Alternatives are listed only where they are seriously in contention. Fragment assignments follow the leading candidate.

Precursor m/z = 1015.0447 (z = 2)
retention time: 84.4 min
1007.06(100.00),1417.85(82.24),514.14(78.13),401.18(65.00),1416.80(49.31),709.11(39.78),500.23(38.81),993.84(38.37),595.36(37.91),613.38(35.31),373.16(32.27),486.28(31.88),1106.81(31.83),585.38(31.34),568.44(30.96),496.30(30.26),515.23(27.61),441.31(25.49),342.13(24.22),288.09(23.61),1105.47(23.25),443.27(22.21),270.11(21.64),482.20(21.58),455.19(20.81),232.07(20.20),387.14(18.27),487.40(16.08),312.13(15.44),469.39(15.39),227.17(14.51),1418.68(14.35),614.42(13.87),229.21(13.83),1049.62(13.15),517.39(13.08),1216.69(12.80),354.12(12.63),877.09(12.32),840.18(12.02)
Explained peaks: 232.07 is y(2) +GR, 517.39 is y(5) +ATI, 1105.47 is y(11), 1416.80 is y(14) +PTL, 709.11 is y(14)^2+, 288.09 is b(3) +ATD, 401.18 is b(4) +I, 514.14 is b(5) +L, 613.38 is b(6) +V, 500.23 is y(5)-NH3, 270.11 is b(3)-H2O, 496.30 is b(5)-H2O, 595.36 is b(6)-H2O, 373.16 is a(4), 486.28 is a(5), 585.38 is a(6), 515.23 is b(5) isotope, 614.42 is b(6) isotope
Sequence: ATDILVPTLGESVSEATIGR
Chance of being right: 0.90
Lower-ranked matches: none in contention
PTMs: none
Chemical formula: C87H149N23O32
Precursor mass error: +0.5 ppm
Bonds covered: 7 of 19
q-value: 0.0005
Neutral mass: 2028.075 Da

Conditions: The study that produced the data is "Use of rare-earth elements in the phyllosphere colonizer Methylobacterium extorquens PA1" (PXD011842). Sample species: Methylorubrum extorquens PA1. Experimental condition: strain: PA1; material: bacterial cells. Cleaved with trypsin. The measurements used Orbitrap Fusion as the mass spectrometer and HCD for fragmentation. Expect fragment mass errors of up to 0.5 m/z.